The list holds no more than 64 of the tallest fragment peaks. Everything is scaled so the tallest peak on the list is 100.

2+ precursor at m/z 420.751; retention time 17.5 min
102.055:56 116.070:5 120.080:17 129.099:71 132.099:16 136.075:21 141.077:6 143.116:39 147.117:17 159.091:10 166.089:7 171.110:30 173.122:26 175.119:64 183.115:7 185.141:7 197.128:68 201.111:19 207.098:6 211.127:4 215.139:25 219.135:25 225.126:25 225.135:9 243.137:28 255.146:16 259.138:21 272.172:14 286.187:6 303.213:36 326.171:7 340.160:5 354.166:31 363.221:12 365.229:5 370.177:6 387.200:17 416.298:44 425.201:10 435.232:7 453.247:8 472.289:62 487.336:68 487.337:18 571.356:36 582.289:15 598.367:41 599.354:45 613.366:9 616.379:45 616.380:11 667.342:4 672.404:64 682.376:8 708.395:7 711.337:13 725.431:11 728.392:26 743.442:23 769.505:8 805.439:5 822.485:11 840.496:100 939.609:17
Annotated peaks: 102.06 (immonium E); 175.12 (y(1)); 197.13 (a(2)); 225.13 (b(2)); 286.19 (y(2)-NH3); 303.21 (y(2)); 326.17 (a(3)); 354.17 (b(3)); 416.30 (y(3)); 425.20 (b(4)); 487.34 (y(4)); 598.37 (y(5)-H2O); 599.35 (y(5)-NH3); 616.38 (y(5)); 840.50 (p)
Assignment: (-17.03)-QLEALKR
Probability correct: 0.99
Mods: cyclisation to pyroglutamate on the N-terminus
Calculated mass: 839.4865 Da
Bonds covered: 5 of 6

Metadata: The digestion used trypsin.